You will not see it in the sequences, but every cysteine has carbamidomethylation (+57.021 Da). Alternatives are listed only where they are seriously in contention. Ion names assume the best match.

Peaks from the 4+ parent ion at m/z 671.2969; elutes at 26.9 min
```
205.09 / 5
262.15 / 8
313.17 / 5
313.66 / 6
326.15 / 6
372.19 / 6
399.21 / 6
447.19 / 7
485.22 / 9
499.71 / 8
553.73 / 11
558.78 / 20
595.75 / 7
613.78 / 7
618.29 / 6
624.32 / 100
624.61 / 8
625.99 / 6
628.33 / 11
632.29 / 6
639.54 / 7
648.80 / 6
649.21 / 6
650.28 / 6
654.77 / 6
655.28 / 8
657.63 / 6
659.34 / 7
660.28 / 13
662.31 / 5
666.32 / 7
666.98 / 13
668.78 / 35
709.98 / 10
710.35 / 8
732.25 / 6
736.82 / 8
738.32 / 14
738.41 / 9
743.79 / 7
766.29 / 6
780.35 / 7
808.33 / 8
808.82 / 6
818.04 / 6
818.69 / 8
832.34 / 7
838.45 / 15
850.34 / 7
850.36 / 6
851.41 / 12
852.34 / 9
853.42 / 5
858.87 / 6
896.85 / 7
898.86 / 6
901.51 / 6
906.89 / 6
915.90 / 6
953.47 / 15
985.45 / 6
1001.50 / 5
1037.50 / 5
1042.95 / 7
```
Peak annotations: 624.32: y5, 838.45: y7 +TI, 953.47: y8 +D, 558.78: y9^2 +Y, 709.98: y18^3, 818.04: y21^3 +PNI, 613.78: y21^4, 668.78: b12^2, 372.19: y3-H2O, 858.87: y15-NH3^2, 660.28: b12-NH3^2, 485.22: internal PNIC
Hits: {"ETPNICPHSGENTEYDTIPHTNR": 0.90}
Modified residues: only the fixed ones | Chemical formula: C111H168N34O42S | Monoisotopic mass: 2681.1776 Da | Precursor error: -7.1 ppm | Matched intensity: 39% | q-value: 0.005 | From protein: SLAM family member 7 (SLAMF7, Q9NQ25) | Location: 270-292 | Precursor neutral mass: 2681.158 Da | Residues the ladder does not order: E1-T2, P3-I5, C6-N12, T13-E14, T17-I18, P19-R23

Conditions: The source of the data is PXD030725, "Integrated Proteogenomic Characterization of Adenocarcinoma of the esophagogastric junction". Source organism: Homo sapiens. Conditions of this sample: material: esophagogastric junction tissue. Protease for the digest: trypsin. Instrument: autoflex.